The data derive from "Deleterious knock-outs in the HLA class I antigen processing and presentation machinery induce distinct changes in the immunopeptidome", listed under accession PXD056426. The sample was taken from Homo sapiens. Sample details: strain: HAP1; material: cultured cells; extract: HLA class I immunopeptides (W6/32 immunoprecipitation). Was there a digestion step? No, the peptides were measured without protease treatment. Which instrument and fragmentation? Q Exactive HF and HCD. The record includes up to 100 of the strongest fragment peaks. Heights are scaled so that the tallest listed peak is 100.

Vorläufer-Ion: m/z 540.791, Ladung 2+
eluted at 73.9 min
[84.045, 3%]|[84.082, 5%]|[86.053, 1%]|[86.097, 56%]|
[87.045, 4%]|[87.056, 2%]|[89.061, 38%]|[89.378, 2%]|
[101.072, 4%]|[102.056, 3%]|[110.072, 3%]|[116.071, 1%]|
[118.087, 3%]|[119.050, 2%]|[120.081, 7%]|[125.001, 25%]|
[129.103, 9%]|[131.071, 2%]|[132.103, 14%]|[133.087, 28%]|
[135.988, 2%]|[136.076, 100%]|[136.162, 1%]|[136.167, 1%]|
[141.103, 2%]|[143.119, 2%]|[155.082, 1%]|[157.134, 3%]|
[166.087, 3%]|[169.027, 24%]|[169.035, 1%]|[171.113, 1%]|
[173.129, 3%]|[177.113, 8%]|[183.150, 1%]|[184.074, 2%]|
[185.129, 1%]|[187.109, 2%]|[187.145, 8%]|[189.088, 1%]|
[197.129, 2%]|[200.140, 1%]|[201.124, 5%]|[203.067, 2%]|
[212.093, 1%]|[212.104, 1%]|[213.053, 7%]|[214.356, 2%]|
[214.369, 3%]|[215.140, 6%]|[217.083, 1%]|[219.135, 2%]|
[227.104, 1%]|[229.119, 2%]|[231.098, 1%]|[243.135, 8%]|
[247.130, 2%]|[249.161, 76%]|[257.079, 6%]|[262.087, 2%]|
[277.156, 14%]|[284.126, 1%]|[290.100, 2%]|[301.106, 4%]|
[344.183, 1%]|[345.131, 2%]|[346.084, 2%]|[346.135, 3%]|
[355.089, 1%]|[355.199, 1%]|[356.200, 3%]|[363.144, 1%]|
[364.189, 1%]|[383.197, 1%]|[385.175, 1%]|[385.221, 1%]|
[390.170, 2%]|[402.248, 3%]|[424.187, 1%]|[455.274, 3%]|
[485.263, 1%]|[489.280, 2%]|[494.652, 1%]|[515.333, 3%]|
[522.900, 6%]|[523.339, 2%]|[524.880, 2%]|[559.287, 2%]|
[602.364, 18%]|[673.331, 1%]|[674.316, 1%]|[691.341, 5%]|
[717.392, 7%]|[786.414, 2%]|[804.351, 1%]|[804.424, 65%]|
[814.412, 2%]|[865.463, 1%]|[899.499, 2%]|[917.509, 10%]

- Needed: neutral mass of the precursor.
  1079.567 Da. Working: subtract the proton mass 1.00728 from the m/z, then multiply by 2.

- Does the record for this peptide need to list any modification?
  No, there is none to report.

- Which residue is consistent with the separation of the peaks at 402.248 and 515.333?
  The residue mass of leucine or isoleucine (L/I) is 113.084, which matches the gap of 113.085.

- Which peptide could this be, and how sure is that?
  {"YLSDSLRNL": "very high"}

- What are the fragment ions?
  132.10 (y1 +L) | 402.25 (y3 +RN) | 515.33 (y4 +L) | 602.36 (y5 +S) | 717.39 (y6 +D) | 804.42 (y7 +S) | 917.51 (y8 +L) | 277.16 (b2 +YL) | 364.19 (b3 +S) | 229.12 (y2-17) | 385.22 (y3-17) | 786.41 (y7-18) | 899.50 (y8-18) | 249.16 (a2) | 173.13 (int. LS-28) | 201.12 (int. LS) | 203.07 (int. SD) | 290.10 (int. SDS) | 86.10 (immonium L/I) | 87.06 (immonium N) | 136.08 (immonium Y)

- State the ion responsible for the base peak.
  m/z 136.076 represents immonium Y, namely the immonium ion of tyrosine.